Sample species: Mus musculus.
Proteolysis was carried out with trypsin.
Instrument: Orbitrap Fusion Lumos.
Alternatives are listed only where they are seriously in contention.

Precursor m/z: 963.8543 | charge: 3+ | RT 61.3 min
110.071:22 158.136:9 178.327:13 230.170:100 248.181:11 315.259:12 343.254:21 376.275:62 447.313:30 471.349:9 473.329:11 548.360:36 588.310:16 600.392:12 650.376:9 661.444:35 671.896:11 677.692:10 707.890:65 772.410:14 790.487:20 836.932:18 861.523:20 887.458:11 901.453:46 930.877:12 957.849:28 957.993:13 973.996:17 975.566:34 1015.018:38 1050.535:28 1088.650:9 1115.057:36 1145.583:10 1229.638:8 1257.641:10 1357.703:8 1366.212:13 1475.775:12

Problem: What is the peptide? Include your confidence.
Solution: IK(tmt)ELTERAEDEEEINAELTAK(tmt) - 0.99

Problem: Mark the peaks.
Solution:
- whole tag, 230.170
- y1, 376.275
- y2, 447.313
- b2, 471.349
- y3, 548.360
- b3, 600.392
- b9++, 650.376
- y4, 661.444
- b10++, 707.890
- b11++, 772.410
- y5, 790.487
- b12++, 836.932
- y6, 861.523
- b13++, 901.453
- prec-H2O+++, 957.849
- b14++, 957.993
- y15++, 973.996
- y7, 975.566
- b15++, 1015.018
- b16++, 1050.535
- y8, 1088.650
- b17++, 1115.057
- y18++, 1145.583
- b20++, 1257.641
- y11, 1475.775